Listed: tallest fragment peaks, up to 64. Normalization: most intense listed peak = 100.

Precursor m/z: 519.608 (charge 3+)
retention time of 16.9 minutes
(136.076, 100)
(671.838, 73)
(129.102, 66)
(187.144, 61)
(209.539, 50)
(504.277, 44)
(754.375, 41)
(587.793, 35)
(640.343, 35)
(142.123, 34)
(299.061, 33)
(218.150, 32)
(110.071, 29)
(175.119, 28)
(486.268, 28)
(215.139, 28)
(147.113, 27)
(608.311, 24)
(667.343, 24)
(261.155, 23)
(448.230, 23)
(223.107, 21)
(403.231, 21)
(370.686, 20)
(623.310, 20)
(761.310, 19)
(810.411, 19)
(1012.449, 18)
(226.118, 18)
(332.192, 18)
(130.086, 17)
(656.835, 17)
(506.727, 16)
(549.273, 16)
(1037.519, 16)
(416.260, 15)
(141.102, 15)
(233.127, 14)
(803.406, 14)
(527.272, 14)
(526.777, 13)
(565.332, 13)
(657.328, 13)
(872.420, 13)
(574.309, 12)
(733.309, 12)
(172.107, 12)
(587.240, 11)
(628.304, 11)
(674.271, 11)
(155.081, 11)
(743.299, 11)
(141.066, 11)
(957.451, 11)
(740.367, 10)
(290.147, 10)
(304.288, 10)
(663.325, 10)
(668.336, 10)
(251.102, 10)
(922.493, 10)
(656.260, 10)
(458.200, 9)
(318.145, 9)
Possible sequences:
1) ITPAHDKNDYAIAK: secure, 99%
Modifications: none | Elemental formula: C69H109N19O22 | Matched intensity: 40% | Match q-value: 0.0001 | From protein: valine--tRNA ligase (TGGT1_253290, S7W1N6) | Species: Toxoplasma gondii | Measured neutral mass: 1555.802 Da | Order not fixed by the main ion series: I1-T2, K7-D9, Y10-I12
What each peak is: 147.113 = y1, 218.150 = y2, 565.332 = y5, 922.493 = y8, 1037.519 = y9, 587.793 = y10++, 623.310 = y11++, 671.838 = y12++, 448.230 = y12+++, 215.139 = b2, 129.102 = y1-H2O, 130.086 = y1-NH3, 663.325 = y6-NH3, 187.144 = a2, 549.273 = internal PAHDK, 110.071 = immonium H, 136.076 = immonium Y

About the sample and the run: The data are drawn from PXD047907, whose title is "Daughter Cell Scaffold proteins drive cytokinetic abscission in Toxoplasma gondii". The sample was taken from Toxoplasma gondii GT1. The study characterises Daughter Cell Scaffold proteins (DCS1, DCS2, PP2A-B2/DCS3) needed for cytokinetic abscission in Toxoplasma gondii tachyzoites. HA-tagged auxin-degradable strains and the parental Tir1 strain were used in anti-HA co-immunoprecipitations, with input and bound fractions analysed by mass spectrometry to find interacting partners. Recorded for this sample: material: tachyzoites. Digestion was done with trypsin. Source instrument: Q Exactive.